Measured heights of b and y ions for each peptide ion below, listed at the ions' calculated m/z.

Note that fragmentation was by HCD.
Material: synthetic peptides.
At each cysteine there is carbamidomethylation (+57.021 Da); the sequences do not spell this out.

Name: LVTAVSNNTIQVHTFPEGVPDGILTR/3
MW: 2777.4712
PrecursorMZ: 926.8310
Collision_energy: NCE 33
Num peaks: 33
175.12 14 y1
213.16 40 b2
276.17 3 y2
314.21 27 b3
385.24 26 b4
386.22 4 y7(2+)
389.25 8 y3
484.31 5 b5
559.36 57 y5
577.31 3 y11(2+)
674.38 3 y6
769.90 9 y14(2+)
771.44 56 y7
883.47 7 y16(2+)
927.53 25 y9
940.01 5 y17(2+)
990.53 7 y18(2+)
1047.55 9 y19(2+)
1056.57 6 y10
1104.57 11 y20(2+)
1139.08 10 b22(2+)
1141.62 16 b11
1148.09 49 y21(2+)
1153.62 100 y11
1197.62 21 y22(2+)
1233.14 9 y23(2+)
1283.67 18 y24(2+)
1300.69 41 y12
1302.69 5 b25(2+)
1401.74 36 y13
1538.80 42 y14
1637.86 10 y15
1765.92 9 y16

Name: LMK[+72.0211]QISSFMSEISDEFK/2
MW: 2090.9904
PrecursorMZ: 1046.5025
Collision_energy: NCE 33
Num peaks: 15
147.11 64 y1
245.13 18 b2
294.18 52 y2
423.22 20 y3
445.25 100 b3
538.25 20 y4
573.31 31 b4
625.28 62 y5
738.37 26 y6
954.44 52 y8
1085.48 25 y9
1232.55 37 y10
1319.58 34 y11
1406.61 77 y12
1519.70 45 y13

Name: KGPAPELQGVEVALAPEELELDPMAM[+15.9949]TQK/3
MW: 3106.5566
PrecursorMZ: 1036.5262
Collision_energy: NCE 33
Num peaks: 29
147.11 14 y1
275.17 9 y2
354.21 14 b4
376.22 14 y3
439.74 11 b9(2+)
489.27 24 b10(2+)
523.25 10 y4
553.80 54 b11(2+)
594.29 10 y5
603.33 46 b12(2+)
638.85 21 b13(2+)
693.39 9 b7
821.45 17 b8
822.38 100 y7
824.38 31 y14(2+)
878.47 23 b9
937.41 37 y8
977.54 19 b10
1050.50 20 y9
1106.58 59 b11
1115.55 10 y20(2+)
1179.54 20 y10
1205.65 15 b12
1276.69 27 b13
1292.62 16 y11
1389.77 20 b14
1421.67 14 y12
1460.81 65 b15
1647.76 23 y14

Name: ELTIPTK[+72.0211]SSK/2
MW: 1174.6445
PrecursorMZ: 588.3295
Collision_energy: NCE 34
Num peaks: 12
147.11 15 y1
234.14 3 y2
243.13 12 b2
321.18 4 y3
344.18 9 b3
360.20 13 y6(2+)
515.28 3 b9(2+)
521.29 7 y4
622.34 5 y5
719.39 100 y6
832.48 9 y7
933.53 13 y8

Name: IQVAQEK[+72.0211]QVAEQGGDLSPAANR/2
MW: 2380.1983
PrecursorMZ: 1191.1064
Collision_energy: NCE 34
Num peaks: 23
175.12 19 y1
242.15 71 b2
289.16 10 y2
341.22 27 b3
360.20 14 y3
412.26 9 b4
528.29 86 y5
540.31 7 b5
615.32 38 y6
669.36 12 b6
728.40 60 y7
869.47 7 b7
900.45 13 y9
957.47 51 y10
997.53 8 b8
1085.53 33 y11
1214.58 49 y12
1285.61 100 y13
1384.68 50 y14
1512.74 36 y15
1712.86 18 y16
1841.90 15 y17
1969.96 11 y18

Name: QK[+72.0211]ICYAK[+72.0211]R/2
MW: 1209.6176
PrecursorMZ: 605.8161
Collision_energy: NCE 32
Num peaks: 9
175.12 82 y1
305.17 1 y4(2+)
329.18 66 b2
375.24 46 y2
442.27 23 b3
446.27 84 y3
602.30 1 b4
609.34 100 y4
765.36 2 b5

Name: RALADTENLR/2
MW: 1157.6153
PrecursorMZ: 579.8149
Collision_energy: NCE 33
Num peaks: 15
175.12 100 y1
288.20 13 y2
402.25 24 y3
412.27 6 b4
527.29 92 b5
531.29 4 y4
628.34 11 b6
632.34 85 y5
747.36 9 y6
757.38 27 b7
818.40 17 y7
871.43 31 b8
931.48 21 y8
984.51 14 b9
1002.52 36 y9

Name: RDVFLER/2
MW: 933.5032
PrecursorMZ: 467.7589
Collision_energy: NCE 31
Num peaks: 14
175.12 100 y1
259.64 4 b4(2+)
272.14 15 b2
304.16 6 y2
316.18 1 b5(2+)
371.20 10 b3
380.70 2 b6(2+)
417.25 6 y3
518.27 15 b4
564.31 8 y4
631.36 21 b5
663.38 16 y5
760.40 25 b6
778.41 23 y6

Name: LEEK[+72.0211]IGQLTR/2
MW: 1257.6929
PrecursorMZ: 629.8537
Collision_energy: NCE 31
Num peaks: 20
175.12 26 y1
243.13 45 b2
276.17 17 y2
343.19 1 b5(2+)
344.21 3 y6(2+)
372.18 9 b3
389.25 13 y3
492.27 1 b8(2+)
508.79 1 y8(2+)
517.31 12 y4
572.29 19 b4
574.33 100 y5
685.38 1 b5
687.41 62 y6
742.40 2 b6
887.53 25 y7
983.54 1 b8
1016.57 43 y8
1084.59 1 b9
1145.62 8 y9

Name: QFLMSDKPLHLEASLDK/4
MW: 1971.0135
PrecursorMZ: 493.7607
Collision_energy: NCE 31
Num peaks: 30
147.11 100 y1
262.14 24 y2
276.13 16 b2
374.88 5 y10(3+)
375.22 15 y3
388.21 20 y7(2+)
389.22 3 b3
455.92 3 y12(3+)
456.74 13 y8(2+)
462.26 29 y4
484.93 17 y13(3+)
520.26 1 b4
528.61 8 y14(3+)
533.27 1 b14(3+)
533.29 11 y5
561.81 18 y10(2+)
566.30 30 y15(3+)
607.29 1 b5
625.86 26 y11(2+)
662.34 32 y6
683.37 9 y12(2+)
720.37 6 b12(2+)
726.89 22 y13(2+)
775.42 27 y7
792.41 6 y14(2+)
848.95 6 y15(2+)
912.48 5 y8
922.48 8 y16(2+)
1025.56 2 y9
1122.62 21 y10